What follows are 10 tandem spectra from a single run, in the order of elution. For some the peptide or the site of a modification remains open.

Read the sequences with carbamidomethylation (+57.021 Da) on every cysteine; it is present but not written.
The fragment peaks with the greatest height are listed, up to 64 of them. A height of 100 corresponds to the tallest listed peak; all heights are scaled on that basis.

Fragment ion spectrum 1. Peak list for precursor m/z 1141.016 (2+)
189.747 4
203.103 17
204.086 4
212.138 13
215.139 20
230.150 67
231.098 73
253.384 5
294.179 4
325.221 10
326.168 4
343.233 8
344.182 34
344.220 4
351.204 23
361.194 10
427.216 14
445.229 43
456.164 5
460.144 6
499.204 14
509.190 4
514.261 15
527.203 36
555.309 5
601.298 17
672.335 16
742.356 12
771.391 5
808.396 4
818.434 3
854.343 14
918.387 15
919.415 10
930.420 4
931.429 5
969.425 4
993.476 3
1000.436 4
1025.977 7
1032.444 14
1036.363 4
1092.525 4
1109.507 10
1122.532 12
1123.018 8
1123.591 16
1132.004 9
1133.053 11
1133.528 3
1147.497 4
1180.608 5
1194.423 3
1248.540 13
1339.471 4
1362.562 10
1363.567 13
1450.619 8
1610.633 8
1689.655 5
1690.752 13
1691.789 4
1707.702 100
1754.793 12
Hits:
1. TELTKPCSDTSECVASYGFK via the M+1 peak	confident
Calculated monoisotopic mass: 2279.0086 Da; Cleavages seen: 16 of 19; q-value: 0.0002; Precursor neutral mass: 2280.017 Da (M+1 peak)
Assignments:
189.747 4 ?
203.103 17 a2
204.086 4 ?
212.138 13 internal TK-H2O
215.139 20 internal LT
230.150 67 internal TK
231.098 73 b2
253.384 5 ?
294.179 4 y2
325.221 10 internal LTK-H2O
326.168 4 b3-H2O
343.233 8 internal LTK
344.182 34 b3
344.220 4 ?
351.204 23 y3
361.194 10 ?
427.216 14 b4-H2O
445.229 43 b4
456.164 5 ?
460.144 6 internal PCSD
499.204 14 ?
509.190 4 ?
514.261 15 y4
527.203 36 ?
555.309 5 b5-H2O
601.298 17 y5
672.335 16 y6
742.356 12 ?
771.391 5 y7
808.396 4 ?
818.434 3 ?
854.343 14 y15 2+
918.387 15 y16 2+
919.415 10 ?
930.420 4 ?
931.429 5 y8
969.425 4 ?
993.476 3 ?
1000.436 4 ?
1025.977 7 ?
1032.444 14 b9
1036.363 4 ?
1092.525 4 ?
1109.507 10 ?
1122.532 12 ?
1123.018 8 ?
1123.591 16 ?
1132.004 9 precursor-NH3 2+
1133.053 11 ?
1133.528 3 b10
1147.497 4 y10
1180.608 5 ?
1194.423 3 ?
1248.540 13 y11
1339.471 4 ?
1362.562 10 ?
1363.567 13 y12
1450.619 8 y13
1610.633 8 y14
1689.655 5 y15-H2O
1690.752 13 ?
1691.789 4 ?
1707.702 100 y15
1754.793 12 ?

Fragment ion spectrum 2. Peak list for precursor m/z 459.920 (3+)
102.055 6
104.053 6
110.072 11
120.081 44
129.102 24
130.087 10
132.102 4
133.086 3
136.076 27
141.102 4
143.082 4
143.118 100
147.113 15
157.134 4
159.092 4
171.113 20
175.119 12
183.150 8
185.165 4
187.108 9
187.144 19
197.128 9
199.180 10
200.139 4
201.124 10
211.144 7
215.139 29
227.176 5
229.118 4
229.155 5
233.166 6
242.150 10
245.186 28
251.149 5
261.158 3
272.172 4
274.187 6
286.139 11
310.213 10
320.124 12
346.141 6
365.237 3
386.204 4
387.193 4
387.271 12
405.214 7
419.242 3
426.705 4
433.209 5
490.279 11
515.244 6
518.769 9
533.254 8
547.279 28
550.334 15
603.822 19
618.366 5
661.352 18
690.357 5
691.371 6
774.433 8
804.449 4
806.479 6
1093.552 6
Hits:
1. GIIGDFIKEQEK via the M+1 peak	confident
Calculated monoisotopic mass: 1375.7347 Da; Cleavages seen: 7 of 11; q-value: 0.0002; Precursor neutral mass: 1376.738 Da (M+1 peak)
Assignments:
102.055 6 imm. E
104.053 6 ?
110.072 11 ?
120.081 44 imm. F
129.102 24 y1-H2O
130.087 10 y1-NH3
132.102 4 ?
133.086 3 ?
136.076 27 ?
141.102 4 ?
143.082 4 ?
143.118 100 a2
147.113 15 y1
157.134 4 ?
159.092 4 ?
171.113 20 b2
175.119 12 ?
183.150 8 ?
185.165 4 ?
187.108 9 ?
187.144 19 ?
197.128 9 ?
199.180 10 internal II-CO
200.139 4 ?
201.124 10 ?
211.144 7 ?
215.139 29 ?
227.176 5 internal II
229.118 4 ?
229.155 5 ?
233.166 6 internal FI-CO
242.150 10 ?
245.186 28 ?
251.149 5 ?
261.158 3 internal FI
272.172 4 ?
274.187 6 ?
286.139 11 internal IGD
310.213 10 ?
320.124 12 internal GDF
346.141 6 ?
365.237 3 ?
386.204 4 y3-H2O
387.193 4 ?
387.271 12 ?
405.214 7 ?
419.242 3 ?
426.705 4 ?
433.209 5 internal IGDF
490.279 11 ?
515.244 6 y4-H2O
518.769 9 y8 2+
533.254 8 y4
547.279 28 y9 2+
550.334 15 ?
603.822 19 y10 2+
618.366 5 ?
661.352 18 y5
690.357 5 ?
691.371 6 ?
774.433 8 y6
804.449 4 ?
806.479 6 ?
1093.552 6 y9

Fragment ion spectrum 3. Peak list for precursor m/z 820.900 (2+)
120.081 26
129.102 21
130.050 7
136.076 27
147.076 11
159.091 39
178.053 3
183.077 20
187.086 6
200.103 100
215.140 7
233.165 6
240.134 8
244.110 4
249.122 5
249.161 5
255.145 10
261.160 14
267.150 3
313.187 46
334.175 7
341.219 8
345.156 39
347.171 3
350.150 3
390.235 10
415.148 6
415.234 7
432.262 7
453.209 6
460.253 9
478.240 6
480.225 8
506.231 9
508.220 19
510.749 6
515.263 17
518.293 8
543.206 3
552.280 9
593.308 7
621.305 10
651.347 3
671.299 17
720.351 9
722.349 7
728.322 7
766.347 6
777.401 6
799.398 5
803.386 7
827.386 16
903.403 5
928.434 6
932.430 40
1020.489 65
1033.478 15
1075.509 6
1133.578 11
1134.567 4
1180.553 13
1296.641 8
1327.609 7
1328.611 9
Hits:
1. TGWYLPEAAHPYHV	tentative
Precursor neutral mass: 1639.785 Da
Assignments:
120.081 26 ?
129.102 21 ?
130.050 7 ?
136.076 27 imm. Y
147.076 11 ?
159.091 39 imm. W
178.053 3 ?
183.077 20 ?
187.086 6 ?
200.103 100 ?
215.140 7 ?
233.165 6 ?
240.134 8 ?
244.110 4 ?
249.122 5 ?
249.161 5 ?
255.145 10 y2
261.160 14 ?
267.150 3 ?
313.187 46 ?
334.175 7 ?
341.219 8 ?
345.156 39 b3
347.171 3 ?
350.150 3 ?
390.235 10 ?
415.148 6 ?
415.234 7 ?
432.262 7 ?
453.209 6 ?
460.253 9 ?
478.240 6 ?
480.225 8 a4
506.231 9 ?
508.220 19 b4
510.749 6 y9 2+
515.263 17 y4
518.293 8 ?
543.206 3 ?
552.280 9 ?
593.308 7 a5
621.305 10 b5
651.347 3 ?
671.299 17 ?
720.351 9 ?
722.349 7 ?
728.322 7 ?
766.347 6 ?
777.401 6 ?
799.398 5 ?
803.386 7 ?
827.386 16 ?
903.403 5 ?
928.434 6 ?
932.430 40 ?
1020.489 65 y9
1033.478 15 ?
1075.509 6 ?
1133.578 11 y10
1134.567 4 ?
1180.553 13 ?
1296.641 8 y11
1327.609 7 ?
1328.611 9 ?

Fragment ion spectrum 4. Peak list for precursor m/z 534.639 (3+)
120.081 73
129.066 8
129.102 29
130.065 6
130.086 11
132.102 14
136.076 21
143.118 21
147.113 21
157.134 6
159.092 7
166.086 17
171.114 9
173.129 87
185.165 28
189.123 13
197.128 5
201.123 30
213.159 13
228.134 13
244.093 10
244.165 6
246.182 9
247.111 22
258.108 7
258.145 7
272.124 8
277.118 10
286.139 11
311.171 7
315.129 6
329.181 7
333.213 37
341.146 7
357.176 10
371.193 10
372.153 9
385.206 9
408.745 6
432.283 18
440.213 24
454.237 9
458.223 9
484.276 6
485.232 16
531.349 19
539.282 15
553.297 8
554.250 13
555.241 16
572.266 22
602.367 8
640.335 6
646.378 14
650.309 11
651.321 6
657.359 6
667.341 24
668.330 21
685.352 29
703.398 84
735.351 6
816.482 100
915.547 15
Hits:
1. TVGAENLVIGDVVSVK via the M+2 peak	confident
Calculated monoisotopic mass: 1598.8879 Da; Cleavages seen: 14 of 15; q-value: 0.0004; Precursor neutral mass: 1600.895 Da (M+2 peak)
Assignments:
120.081 73 ?
129.066 8 internal GA
129.102 29 y1-H2O
130.065 6 ?
130.086 11 y1-NH3
132.102 14 ?
136.076 21 ?
143.118 21 internal IG-CO
147.113 21 y1
157.134 6 ?
159.092 7 ?
166.086 17 ?
171.114 9 internal IG
173.129 87 a2
185.165 28 internal LV-CO
189.123 13 ?
197.128 5 ?
201.123 30 b2
213.159 13 internal LV
228.134 13 internal NL
244.093 10 internal EN
244.165 6 ?
246.182 9 y2
247.111 22 ?
258.108 7 internal GAE
258.145 7 b3
272.124 8 internal GDV
277.118 10 ?
286.139 11 internal IGD
311.171 7 b4-H2O
315.129 6 internal AEN
329.181 7 b4
333.213 37 y3
341.146 7 ?
357.176 10 internal ENL
371.193 10 internal GDVV
372.153 9 internal GAEN
385.206 9 internal VIGD
408.745 6 y8 2+
432.283 18 y4
440.213 24 b5-H2O
454.237 9 ?
458.223 9 b5
484.276 6 ?
485.232 16 ?
531.349 19 y5
539.282 15 ?
553.297 8 ?
554.250 13 ?
555.241 16 b6-NH3
572.266 22 b6
602.367 8 ?
640.335 6 ?
646.378 14 y6
650.309 11 ?
651.321 6 ?
657.359 6 a7
667.341 24 b7-H2O
668.330 21 b7-NH3
685.352 29 b7
703.398 84 y7
735.351 6 ?
816.482 100 y8
915.547 15 y9

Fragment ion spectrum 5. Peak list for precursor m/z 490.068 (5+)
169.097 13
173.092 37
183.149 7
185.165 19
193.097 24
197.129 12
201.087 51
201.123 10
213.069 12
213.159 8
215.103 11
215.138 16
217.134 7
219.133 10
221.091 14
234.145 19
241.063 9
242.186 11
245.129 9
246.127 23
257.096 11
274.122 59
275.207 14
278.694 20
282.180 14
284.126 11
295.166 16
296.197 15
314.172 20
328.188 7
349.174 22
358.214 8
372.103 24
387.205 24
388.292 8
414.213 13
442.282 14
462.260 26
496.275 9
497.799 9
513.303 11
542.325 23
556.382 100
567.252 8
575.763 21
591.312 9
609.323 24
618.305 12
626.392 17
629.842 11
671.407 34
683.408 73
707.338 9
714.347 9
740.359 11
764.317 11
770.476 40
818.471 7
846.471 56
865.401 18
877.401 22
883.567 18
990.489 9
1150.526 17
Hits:
1. LCLYDGKEGNLVAEIVDPALKK via the M+1 peak	fairly confident
Calculated monoisotopic mass: 2444.2985 Da; Cleavages seen: 10 of 21; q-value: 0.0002; Precursor neutral mass: 2445.304 Da (M+1 peak)
Assignments:
169.097 13 ?
173.092 37 ?
183.149 7 ?
185.165 19 ?
193.097 24 ?
197.129 12 ?
201.087 51 ?
201.123 10 ?
213.069 12 ?
213.159 8 ?
215.103 11 ?
215.138 16 ?
217.134 7 ?
219.133 10 ?
221.091 14 ?
234.145 19 ?
241.063 9 ?
242.186 11 ?
245.129 9 ?
246.127 23 a2
257.096 11 ?
274.122 59 b2
275.207 14 y2
278.694 20 y5 2+
282.180 14 internal PAL
284.126 11 internal DPA
295.166 16 ?
296.197 15 ?
314.172 20 internal AEI
328.188 7 internal IVD
349.174 22 ?
358.214 8 ?
372.103 24 ?
387.205 24 b3
388.292 8 y3
414.213 13 ?
442.282 14 y8 2+
462.260 26 ?
496.275 9 ?
497.799 9 y9-H2O 2+
513.303 11 ?
542.325 23 y10 2+
556.382 100 y5
567.252 8 b10-NH3 2+
575.763 21 b10 2+
591.312 9 ?
609.323 24 ?
618.305 12 ?
626.392 17 ?
629.842 11 ?
671.407 34 y6
683.408 73 ?
707.338 9 ?
714.347 9 ?
740.359 11 ?
764.317 11 ?
770.476 40 y7
818.471 7 ?
846.471 56 ?
865.401 18 ?
877.401 22 ?
883.567 18 y8
990.489 9 ?
1150.526 17 b10

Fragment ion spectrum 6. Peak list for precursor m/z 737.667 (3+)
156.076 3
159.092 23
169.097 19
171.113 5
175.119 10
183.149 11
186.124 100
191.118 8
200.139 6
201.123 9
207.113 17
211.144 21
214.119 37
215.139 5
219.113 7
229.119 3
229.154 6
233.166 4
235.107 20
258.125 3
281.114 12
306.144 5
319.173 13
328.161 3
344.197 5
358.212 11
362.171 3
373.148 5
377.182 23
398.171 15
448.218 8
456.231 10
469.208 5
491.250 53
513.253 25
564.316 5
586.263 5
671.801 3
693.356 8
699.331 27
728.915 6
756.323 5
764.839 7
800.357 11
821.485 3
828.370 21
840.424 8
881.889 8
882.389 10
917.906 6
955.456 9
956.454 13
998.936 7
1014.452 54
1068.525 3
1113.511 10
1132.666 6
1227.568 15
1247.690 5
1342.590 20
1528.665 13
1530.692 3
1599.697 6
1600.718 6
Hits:
1. NVYAYAWDNVWEWGHGSR via the M+1 peak	confident
Calculated monoisotopic mass: 2208.9766 Da; Cleavages seen: 15 of 17; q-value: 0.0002; Precursor neutral mass: 2209.979 Da (M+1 peak)
Assignments:
156.076 3 ?
159.092 23 imm. W
169.097 19 ?
171.113 5 ?
175.119 10 y1
183.149 11 ?
186.124 100 a2
191.118 8 ?
200.139 6 ?
201.123 9 ?
207.113 17 internal YA-CO
211.144 21 ?
214.119 37 b2
215.139 5 ?
219.113 7 ?
229.119 3 ?
229.154 6 ?
233.166 4 ?
235.107 20 internal YA
258.125 3 internal AW
281.114 12 ?
306.144 5 internal AYA
319.173 13 y3
328.161 3 ?
344.197 5 ?
358.212 11 ?
362.171 3 ?
373.148 5 internal AWD
377.182 23 b3
398.171 15 internal YAY
448.218 8 b4
456.231 10 y4
469.208 5 internal YAYA
491.250 53 ?
513.253 25 y5
564.316 5 ?
586.263 5 ?
671.801 3 y11 2+
693.356 8 ?
699.331 27 y6
728.915 6 ?
756.323 5 y12-NH3 2+
764.839 7 y12 2+
800.357 11 y13 2+
821.485 3 ?
828.370 21 y7
840.424 8 ?
881.889 8 y14 2+
882.389 10 y14 2+ isotope
917.906 6 ?
955.456 9 ?
956.454 13 ?
998.936 7 y16 2+
1014.452 54 y8
1068.525 3 ?
1113.511 10 y9
1132.666 6 ?
1227.568 15 y10
1247.690 5 ?
1342.590 20 y11
1528.665 13 y12
1530.692 3 ?
1599.697 6 y13
1600.718 6 ?

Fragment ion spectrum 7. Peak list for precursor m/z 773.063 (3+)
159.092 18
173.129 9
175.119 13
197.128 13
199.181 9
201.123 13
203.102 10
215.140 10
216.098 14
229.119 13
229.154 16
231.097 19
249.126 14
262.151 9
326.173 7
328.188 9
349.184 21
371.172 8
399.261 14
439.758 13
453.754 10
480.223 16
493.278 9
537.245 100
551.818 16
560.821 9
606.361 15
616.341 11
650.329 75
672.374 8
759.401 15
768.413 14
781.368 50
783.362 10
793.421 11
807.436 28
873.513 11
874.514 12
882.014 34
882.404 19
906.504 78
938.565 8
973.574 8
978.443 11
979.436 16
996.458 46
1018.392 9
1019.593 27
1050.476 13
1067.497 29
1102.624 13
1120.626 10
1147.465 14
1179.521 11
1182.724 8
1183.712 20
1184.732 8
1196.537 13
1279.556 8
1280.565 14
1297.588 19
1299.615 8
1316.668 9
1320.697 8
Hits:
1. LLEHLSNVLTEANTMLGMSSR via the M+1 peak	confident
Calculated monoisotopic mass: 2315.1614 Da; Cleavages seen: 15 of 20; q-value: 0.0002; Precursor neutral mass: 2316.167 Da (M+1 peak)
Assignments:
159.092 18 ?
173.129 9 internal LS-CO
175.119 13 y1
197.128 13 internal LT-H2O
199.181 9 a2
201.123 13 internal LS
203.102 10 internal TE-CO
215.140 10 internal LT
216.098 14 internal NT
229.119 13 ?
229.154 16 ?
231.097 19 internal TE
249.126 14 ?
262.151 9 y2
326.173 7 ?
328.188 9 ?
349.184 21 y3
371.172 8 ?
399.261 14 ?
439.758 13 ?
453.754 10 b8 2+
480.223 16 y4
493.278 9 b4
537.245 100 y5
551.818 16 b10-H2O 2+
560.821 9 b10 2+
606.361 15 b5
616.341 11 b11-H2O 2+
650.329 75 y6
672.374 8 ?
759.401 15 b14-H2O 2+
768.413 14 b14 2+
781.368 50 y7
783.362 10 ?
793.421 11 ?
807.436 28 b7
873.513 11 ?
874.514 12 ?
882.014 34 ?
882.404 19 ?
906.504 78 b8
938.565 8 ?
973.574 8 ?
978.443 11 y9-H2O
979.436 16 y9-NH3
996.458 46 y9
1018.392 9 ?
1019.593 27 b9
1050.476 13 y10-NH3
1067.497 29 y10
1102.624 13 b10-H2O
1120.626 10 b10
1147.465 14 ?
1179.521 11 y11-NH3
1182.724 8 ?
1183.712 20 ?
1184.732 8 ?
1196.537 13 y11
1279.556 8 ?
1280.565 14 y12-NH3
1297.588 19 y12
1299.615 8 ?
1316.668 9 ?
1320.697 8 ?

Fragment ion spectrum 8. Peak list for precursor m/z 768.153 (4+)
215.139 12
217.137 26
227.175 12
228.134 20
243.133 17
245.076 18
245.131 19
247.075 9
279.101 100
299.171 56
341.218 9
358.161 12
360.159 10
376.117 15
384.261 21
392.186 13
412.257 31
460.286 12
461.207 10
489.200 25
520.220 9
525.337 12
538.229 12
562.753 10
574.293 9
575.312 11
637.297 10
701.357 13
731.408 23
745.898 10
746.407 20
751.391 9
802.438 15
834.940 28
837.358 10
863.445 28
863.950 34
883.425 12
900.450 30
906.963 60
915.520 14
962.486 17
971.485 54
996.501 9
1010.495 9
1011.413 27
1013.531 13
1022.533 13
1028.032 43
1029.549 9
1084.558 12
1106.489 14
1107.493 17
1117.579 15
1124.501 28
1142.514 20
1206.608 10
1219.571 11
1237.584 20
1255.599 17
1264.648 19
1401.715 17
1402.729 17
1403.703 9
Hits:
1. LANIIMDEILESGPAVHFSDIAGVDNAKK via the M+2 peak	confident
Calculated monoisotopic mass: 3066.5696 Da; Cleavages seen: 18 of 28; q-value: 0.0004; Precursor neutral mass: 3068.583 Da (M+2 peak)
Assignments:
215.139 12 internal EI-CO
217.137 26 internal IM-CO
227.175 12 internal II
228.134 20 internal NI
243.133 17 internal EI
245.076 18 internal DE
245.131 19 internal IM
247.075 9 internal MD
279.101 100 ?
299.171 56 b3
341.218 9 internal NII
358.161 12 internal DEI
360.159 10 internal IMD
376.117 15 internal MDE
384.261 21 a4
392.186 13 ?
412.257 31 b4
460.286 12 y4
461.207 10 ?
489.200 25 internal IMDE
520.220 9 ?
525.337 12 b5
538.229 12 ?
562.753 10 ?
574.293 9 ?
575.312 11 y5
637.297 10 ?
701.357 13 y13 2+
731.408 23 y7
745.898 10 ?
746.407 20 ?
751.391 9 ?
802.438 15 y8
834.940 28 y16 2+
837.358 10 ?
863.445 28 y17 2+
863.950 34 y17 2+ isotope
883.425 12 b8-NH3
900.450 30 b8
906.963 60 y18 2+
915.520 14 y9
962.486 17 y19-H2O 2+
971.485 54 y19 2+
996.501 9 b9-NH3
1010.495 9 ?
1011.413 27 ?
1013.531 13 b9
1022.533 13 ?
1028.032 43 y20 2+
1029.549 9 ?
1084.558 12 y21 2+
1106.489 14 ?
1107.493 17 ?
1117.579 15 y11
1124.501 28 ?
1142.514 20 ?
1206.608 10 y23 2+
1219.571 11 ?
1237.584 20 ?
1255.599 17 ?
1264.648 19 y12
1401.715 17 y13
1402.729 17 y13 isotope
1403.703 9 ?

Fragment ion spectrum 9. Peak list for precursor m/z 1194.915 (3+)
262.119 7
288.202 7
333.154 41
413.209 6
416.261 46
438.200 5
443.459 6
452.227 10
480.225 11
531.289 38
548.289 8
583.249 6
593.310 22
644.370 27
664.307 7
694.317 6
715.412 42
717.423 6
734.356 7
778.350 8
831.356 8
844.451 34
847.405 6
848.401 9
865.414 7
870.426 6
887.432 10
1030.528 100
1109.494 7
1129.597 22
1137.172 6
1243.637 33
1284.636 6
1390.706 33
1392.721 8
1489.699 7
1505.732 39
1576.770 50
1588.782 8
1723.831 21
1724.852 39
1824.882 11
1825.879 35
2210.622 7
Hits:
1. FANFLGTNPYFAGQN[+0.9840]LTFADFNVWEALDQLR via the M+2 peak	tentative
2. FANFLGTNPYFAGQNLTFADFNVWEALDQLR via the M+3 peak	doubtful
3. FANFLGTNPYFAGQ[+0.9840]NLTFADFNVWEALDQLR via the M+2 peak	doubtful
Either deamidation, or the instrument picked a heavier isotope.
Precursor neutral mass: 3581.723 Da (M+2 peak)
Assignments (first sequence):
262.119 7 internal NF
288.202 7 y2
333.154 41 b3
413.209 6 ?
416.261 46 y3
438.200 5 ?
443.459 6 ?
452.227 10 a4
480.225 11 b4
531.289 38 y4
548.289 8 ?
583.249 6 ?
593.310 22 b5
644.370 27 y5
664.307 7 internal PYFAGQ
694.317 6 ?
715.412 42 y6
717.423 6 ?
734.356 7 ?
778.350 8 ?
831.356 8 ?
844.451 34 y7
847.405 6 b8-H2O
848.401 9 b8-H2O isotope
865.414 7 b8
870.426 6 ?
887.432 10 ?
1030.528 100 y8
1109.494 7 ?
1129.597 22 y9
1137.172 6 ?
1243.637 33 y10
1284.636 6 ?
1390.706 33 y11
1392.721 8 ?
1489.699 7 ?
1505.732 39 y12
1576.770 50 y13
1588.782 8 ?
1723.831 21 y14
1724.852 39 ?
1824.882 11 y15
1825.879 35 y15 isotope
2210.622 7 ?

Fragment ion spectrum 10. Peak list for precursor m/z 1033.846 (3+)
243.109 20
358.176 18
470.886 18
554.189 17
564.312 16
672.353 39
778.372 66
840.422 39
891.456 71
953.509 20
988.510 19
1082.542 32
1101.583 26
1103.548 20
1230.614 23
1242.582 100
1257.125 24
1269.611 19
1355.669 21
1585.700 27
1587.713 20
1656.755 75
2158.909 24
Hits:
1. IPVEHSDLPINQVADDICELFEEFLR via the M+1 peak	confident
Calculated monoisotopic mass: 3097.5067 Da; Cleavages seen: 12 of 25; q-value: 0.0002; Precursor neutral mass: 3098.516 Da (M+1 peak)
Assignments:
243.109 20 internal NQ
358.176 18 ?
470.886 18 ?
554.189 17 ?
564.312 16 y4
672.353 39 b12 2+
778.372 66 b7
840.422 39 y6
891.456 71 b8
953.509 20 y7
988.510 19 b9
1082.542 32 y8
1101.583 26 b10
1103.548 20 ?
1230.614 23 ?
1242.582 100 y9
1257.125 24 ?
1269.611 19 ?
1355.669 21 y10
1585.700 27 ?
1587.713 20 ?
1656.755 75 y13
2158.909 24 ?

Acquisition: The sample comes from Nematostella vectensis. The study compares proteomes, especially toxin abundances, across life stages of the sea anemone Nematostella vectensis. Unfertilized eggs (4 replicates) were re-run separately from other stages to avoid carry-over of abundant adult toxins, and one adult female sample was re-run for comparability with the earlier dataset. Proteins were subjected to digestion with trypsin. Data were collected with HCD fragmentation on Q Exactive.